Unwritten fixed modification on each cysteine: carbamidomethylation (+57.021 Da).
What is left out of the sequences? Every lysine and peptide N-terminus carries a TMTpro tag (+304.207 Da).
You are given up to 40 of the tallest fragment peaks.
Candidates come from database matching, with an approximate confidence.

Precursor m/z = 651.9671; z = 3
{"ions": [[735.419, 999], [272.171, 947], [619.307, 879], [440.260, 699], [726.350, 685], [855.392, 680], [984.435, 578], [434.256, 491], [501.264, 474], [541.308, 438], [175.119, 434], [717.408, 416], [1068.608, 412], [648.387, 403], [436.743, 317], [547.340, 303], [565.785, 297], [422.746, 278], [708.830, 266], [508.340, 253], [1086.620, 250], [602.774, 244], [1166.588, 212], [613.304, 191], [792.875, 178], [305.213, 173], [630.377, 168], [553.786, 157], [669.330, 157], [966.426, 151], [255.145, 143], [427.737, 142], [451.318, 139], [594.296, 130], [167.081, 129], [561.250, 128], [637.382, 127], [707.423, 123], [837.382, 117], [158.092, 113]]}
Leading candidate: EITSHEEGGGDVS(ph)PR, probability 99%
Calculated monoisotopic mass: 1952.8802 Da; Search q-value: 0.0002; Protein match: Isoform 3 of Ligand-dependent corepressor (LCOR, Q96JN0-3); Neutral mass: 1952.879 Da
Interpreted peaks: y1-NH3 158.092 | y1 175.119 | y2-NH3 255.145 | y2 272.171 | whole tag 305.213 | b5-H2O²⁺ 427.737 | b1 434.256 | b5²⁺ 436.743 | y4-H3PO4 440.260 | b6²⁺ 501.264 | b2 547.340 | y11-H3PO4²⁺ 561.250 | b7²⁺ 565.785 | b8²⁺ 594.296 | parent-H3PO4³⁺ 619.307 | b3-H2O 630.377 | b3 648.387 | y7-H3PO4 669.330 | a4 707.423 | b11²⁺ 708.830 | b4-H2O 717.408 | y8-H3PO4 726.350 | b4 735.419 | b13-H3PO4²⁺ 792.875 | y9-H3PO4 855.392 | y10-H3PO4 984.435

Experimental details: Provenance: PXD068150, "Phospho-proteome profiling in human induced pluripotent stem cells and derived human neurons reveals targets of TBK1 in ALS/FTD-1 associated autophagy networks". Derived from Homo sapiens. The sample: method: TMTpro 18-plex, Orbitrap HCD MS2. The digest was prepared with trypsin. Tandem mass spectra were obtained by HCD.